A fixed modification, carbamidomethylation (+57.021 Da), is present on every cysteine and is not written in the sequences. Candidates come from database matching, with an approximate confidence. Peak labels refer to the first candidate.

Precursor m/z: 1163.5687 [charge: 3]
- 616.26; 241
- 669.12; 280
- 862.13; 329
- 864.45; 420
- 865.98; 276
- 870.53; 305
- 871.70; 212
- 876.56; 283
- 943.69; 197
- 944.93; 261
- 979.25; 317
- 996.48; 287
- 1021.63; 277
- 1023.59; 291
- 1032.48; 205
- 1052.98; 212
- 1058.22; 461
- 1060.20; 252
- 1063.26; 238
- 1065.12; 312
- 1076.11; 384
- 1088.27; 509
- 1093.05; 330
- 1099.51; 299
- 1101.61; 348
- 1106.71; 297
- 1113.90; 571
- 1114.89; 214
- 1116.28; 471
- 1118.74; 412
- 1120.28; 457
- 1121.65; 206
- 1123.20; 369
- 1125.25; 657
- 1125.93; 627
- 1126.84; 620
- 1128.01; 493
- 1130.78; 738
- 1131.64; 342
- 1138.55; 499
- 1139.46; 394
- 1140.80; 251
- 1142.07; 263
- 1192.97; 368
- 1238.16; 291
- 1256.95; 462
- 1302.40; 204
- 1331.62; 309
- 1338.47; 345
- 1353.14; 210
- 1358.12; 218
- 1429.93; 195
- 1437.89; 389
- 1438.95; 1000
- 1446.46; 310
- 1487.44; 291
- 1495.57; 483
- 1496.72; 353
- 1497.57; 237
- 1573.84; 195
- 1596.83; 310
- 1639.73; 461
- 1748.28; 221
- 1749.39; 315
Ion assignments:
| m/z | ion |
|---|---|
| 1140.80 | y11 |
| 870.53 | y17²⁺ |
| 1495.57 | y28²⁺ |
| 1639.73 | y31²⁺ |
| 1125.93 | y32³⁺ |
| 1353.14 | b26²⁺ |
| 865.98 | b16-H2O²⁺ |
Peptide candidates:
  IPSTVDSNYQQSSVNQPVNAMSSQAANARPTPK via the M+1 peak, probability 0.70

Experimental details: Cleaved with trypsin. Fragment ions were generated by CID. Fragments were measured at unit resolution, so match them within 0.5 m/z.